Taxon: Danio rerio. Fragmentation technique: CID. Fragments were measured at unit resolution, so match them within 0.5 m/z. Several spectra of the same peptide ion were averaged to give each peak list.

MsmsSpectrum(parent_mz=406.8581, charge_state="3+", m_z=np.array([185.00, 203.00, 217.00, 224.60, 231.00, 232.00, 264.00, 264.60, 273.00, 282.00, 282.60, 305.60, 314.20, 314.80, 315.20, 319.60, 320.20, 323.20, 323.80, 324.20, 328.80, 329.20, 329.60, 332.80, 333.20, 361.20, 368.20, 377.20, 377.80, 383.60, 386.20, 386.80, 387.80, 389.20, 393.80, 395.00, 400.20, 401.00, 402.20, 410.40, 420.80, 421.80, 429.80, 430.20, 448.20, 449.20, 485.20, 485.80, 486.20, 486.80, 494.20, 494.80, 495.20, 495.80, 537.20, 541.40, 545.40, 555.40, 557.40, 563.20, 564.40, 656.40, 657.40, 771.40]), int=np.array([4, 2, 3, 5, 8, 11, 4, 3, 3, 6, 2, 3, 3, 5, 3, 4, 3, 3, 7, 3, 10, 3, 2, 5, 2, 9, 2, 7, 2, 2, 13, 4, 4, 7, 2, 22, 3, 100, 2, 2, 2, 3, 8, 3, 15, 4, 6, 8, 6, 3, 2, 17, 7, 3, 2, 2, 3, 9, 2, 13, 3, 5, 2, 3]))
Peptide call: DDKPVTDSEGR
Chance of being right: 0.99
Molecular formula: C48H79N15O22
Matched intensity: 47%
Backbone bonds with an ion: 6 of 10
Assignments: 231.00 [b2] | 232.00 [y2] | 328.80 [b6 2+] | 361.20 [y3] | 386.20 [b7 2+] | 401.00 [prec-H2O 3+] | 448.20 [y4] | 449.20 [y4 iso1] | 555.40 [b5] | 563.20 [y5] | 656.40 [b6] | 657.40 [b6 iso1] | 771.40 [b7]